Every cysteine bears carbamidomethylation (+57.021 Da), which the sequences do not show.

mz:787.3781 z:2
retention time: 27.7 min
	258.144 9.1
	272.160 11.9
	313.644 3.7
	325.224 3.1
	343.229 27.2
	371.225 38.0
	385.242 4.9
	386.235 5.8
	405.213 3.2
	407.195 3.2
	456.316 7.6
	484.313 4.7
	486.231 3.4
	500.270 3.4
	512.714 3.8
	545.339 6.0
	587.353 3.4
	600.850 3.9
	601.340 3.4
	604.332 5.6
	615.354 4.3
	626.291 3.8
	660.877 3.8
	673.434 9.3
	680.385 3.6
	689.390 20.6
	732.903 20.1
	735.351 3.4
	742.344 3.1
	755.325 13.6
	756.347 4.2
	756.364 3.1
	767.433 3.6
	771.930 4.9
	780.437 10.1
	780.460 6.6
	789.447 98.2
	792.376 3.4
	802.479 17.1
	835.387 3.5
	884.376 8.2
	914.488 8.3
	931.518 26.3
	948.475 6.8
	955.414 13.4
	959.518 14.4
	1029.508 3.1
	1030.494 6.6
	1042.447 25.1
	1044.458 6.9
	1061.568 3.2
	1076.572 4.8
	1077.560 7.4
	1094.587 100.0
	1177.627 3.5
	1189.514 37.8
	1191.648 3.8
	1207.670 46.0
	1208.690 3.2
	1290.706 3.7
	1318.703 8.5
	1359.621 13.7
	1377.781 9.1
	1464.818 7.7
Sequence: TIGIFSAEESSNYR
Est. probability: 99%
Alternatives: none found
Modifications: none; Chemical formula: C68H104N18O25; Mass error: -0.2 ppm; Share of listed intensity explained: 17%; Bond coverage: 7 of 13; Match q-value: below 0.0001
Peak annotations: b3 272.160; b4 385.242; b6-H2O 601.340; y5 626.291; y7 884.376; b9 948.475; y8 955.414; y9 1042.447; y10 1189.514; y12 1359.621

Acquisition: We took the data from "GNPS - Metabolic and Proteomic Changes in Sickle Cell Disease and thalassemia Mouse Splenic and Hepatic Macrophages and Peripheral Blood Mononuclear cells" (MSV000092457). Organism: Mus musculus. Conditions of this sample: material: spleen macrophages; health: beta-thalassemia; genotype: Hbbth3/+ (heterozygous beta1/beta2 globin deletion). Digestion: trypsin. The data come from timsTOF Pro 2.